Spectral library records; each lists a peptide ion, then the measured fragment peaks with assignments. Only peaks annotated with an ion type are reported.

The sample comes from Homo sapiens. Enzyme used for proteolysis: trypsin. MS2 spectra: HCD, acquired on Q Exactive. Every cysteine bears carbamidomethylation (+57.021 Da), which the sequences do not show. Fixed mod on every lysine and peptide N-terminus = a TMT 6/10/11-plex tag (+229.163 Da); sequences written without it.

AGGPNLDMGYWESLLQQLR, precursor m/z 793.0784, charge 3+
101.071 , 12 imm. Q
102.055 , 7 imm. E
104.053 , 26 imm. M
136.075 , 81 imm. Y
158.091 , 7 y1-NH3
159.091 , 100 imm. W
175.118 , 32 y1
201.122 , 7 SL internal
230.168 , 39 tag ion
242.149 , 7 LQ internal
288.201 , 11 y2
301.206 , 10 b1
316.128 , 7 WE internal
358.227 , 9 b2
415.248 , 35 b3
416.259 , 16 y3
544.317 , 23 y4
626.343 , 56 b5
657.400 , 31 y5
711.432 , 9 a6
739.425 , 13 b6
770.483 , 14 y6
854.452 , 74 b7
857.514 , 44 y7
968.547 , 7 y8-H2O
985.493 , 15 b8
986.564 , 29 y8
1042.513 , 43 b9
1172.635 , 27 y9
1177.578 , 14 a10
1205.576 , 24 b10
1392.711 , 10 y11
Confidence: near certain

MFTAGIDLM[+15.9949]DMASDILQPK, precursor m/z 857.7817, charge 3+
101.071 , 5 imm. Q
104.053 , 6 imm. M
120.081 , 23 imm. F
201.123 , 5 ID-CO internal
229.118 , 5 ID internal
230.169 , 29 tag ion
247.074 , 4 DM internal
263.069 , 19 M[+15.9949]D internal
274.103 , 4 ASD internal
286.139 , 5 GID internal
316.149 , 4 SDI internal
361.210 , 4 b1
376.153 , 12 DLM[+15.9949] internal
376.275 , 27 y1
473.328 , 100 y2
491.180 , 10 DLM[+15.9949]D internal
508.279 , 6 b2
583.378 , 6 y3-H2O
584.359 , 12 y3-NH3
601.386 , 8 y3
609.325 , 8 b3
680.363 , 14 b4
714.470 , 13 y4
737.384 , 23 b5
822.473 , 6 a6
850.467 , 22 b6
965.494 , 41 b7
1078.579 , 13 b8
1340.643 , 4 b10
Confidence: very likely
Runners-up: MFTAGIDLMDM[+15.9949]ASDILQPK, long shot

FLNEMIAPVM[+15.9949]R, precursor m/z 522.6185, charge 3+
102.055 , 27 imm. E
104.053 , 54 imm. M
120.081 , 51 imm. F
141.102 , 9 AP-CO internal
169.097 , 9 AP internal
169.133 , 12 PV-CO internal
175.119 , 25 y1
197.128 , 8 PV internal
227.642 , 7 y4-CH4SO²⁺
230.169 , 80 tag ion
259.641 , 17 y4²⁺
349.243 , 7 a1
357.224 , 7 y3-CH4SO
377.238 , 39 b1
454.276 , 64 y4-CH4SO
490.322 , 27 b2
518.274 , 26 y4
525.313 , 50 y5-CH4SO
589.311 , 18 y5
604.364 , 49 b3
638.397 , 33 y6-CH4SO
702.393 , 10 y6
705.411 , 32 a4
733.406 , 100 b4
836.451 , 9 a5
864.446 , 30 b5
Confidence: near certain

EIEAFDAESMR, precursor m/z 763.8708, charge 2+
102.055 , 22 imm. E
112.087 , 8 imm. R-NH3
120.081 , 14 imm. F
158.092 , 13 y1-NH3
175.118 , 44 y1
230.169 , 100 tag ion
331.216 , 19 a1
359.211 , 32 b1
393.190 , 15 y3
472.295 , 8 b2
593.268 , 50 y5
601.337 , 23 b3
672.374 , 25 b4
926.395 , 10 y8
934.468 , 28 b6
1168.532 , 8 y10
Confidence: near certain